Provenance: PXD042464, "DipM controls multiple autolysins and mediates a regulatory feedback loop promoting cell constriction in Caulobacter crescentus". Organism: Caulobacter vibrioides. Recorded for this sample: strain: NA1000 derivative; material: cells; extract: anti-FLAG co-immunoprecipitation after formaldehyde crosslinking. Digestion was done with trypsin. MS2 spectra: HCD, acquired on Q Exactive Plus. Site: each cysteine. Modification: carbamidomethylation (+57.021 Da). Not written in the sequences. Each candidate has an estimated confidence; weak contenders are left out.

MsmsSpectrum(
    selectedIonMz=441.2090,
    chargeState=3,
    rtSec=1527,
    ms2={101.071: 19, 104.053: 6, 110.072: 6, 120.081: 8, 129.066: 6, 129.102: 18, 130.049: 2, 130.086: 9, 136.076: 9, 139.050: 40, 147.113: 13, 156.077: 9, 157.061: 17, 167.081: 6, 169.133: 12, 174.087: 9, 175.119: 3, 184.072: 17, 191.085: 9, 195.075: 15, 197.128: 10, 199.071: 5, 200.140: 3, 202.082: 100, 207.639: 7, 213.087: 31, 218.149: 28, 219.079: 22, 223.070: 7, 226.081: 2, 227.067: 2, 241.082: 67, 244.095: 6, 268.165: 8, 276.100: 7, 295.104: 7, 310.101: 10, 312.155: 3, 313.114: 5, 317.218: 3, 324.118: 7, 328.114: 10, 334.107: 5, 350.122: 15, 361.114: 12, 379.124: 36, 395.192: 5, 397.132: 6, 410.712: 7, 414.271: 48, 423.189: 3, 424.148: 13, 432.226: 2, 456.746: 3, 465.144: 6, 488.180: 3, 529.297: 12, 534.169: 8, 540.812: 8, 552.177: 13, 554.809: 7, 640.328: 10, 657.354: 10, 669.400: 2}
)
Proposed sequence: M(ox)AMDSLQDPVAK
Est. probability: 0.95
Modified residues: oxidation on M1
Theoretical neutral mass: 1320.6054 Da
Precursor error: -0.2 ppm
Intensity explained: 34%
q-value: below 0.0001
Protein: Soluble lytic murein transglycosylase SdpA (sdpA, A0A0H3C7P1)
Protein's organism: Caulobacter vibrioides
Measured neutral mass: 1320.605 Da
Peak annotations: 414.271: y4; 218.149: y2; 219.079: b2; 101.071: imm. Q; 129.102: y1-H2O; 350.122: b3; 552.177: b5; 147.113: y1; 529.297: y5; 640.328: y6-NH3; 657.354: y6; 191.085: a2; 130.086: y1-NH3; 534.169: b5-H2O; 268.165: internal PVA; 207.639: y4^2; 465.144: b4; 104.053: imm. M; 334.107: internal MDS; 312.155: internal DPV; 488.180: b5-CH4SO; 317.218: y3; 200.140: y2-H2O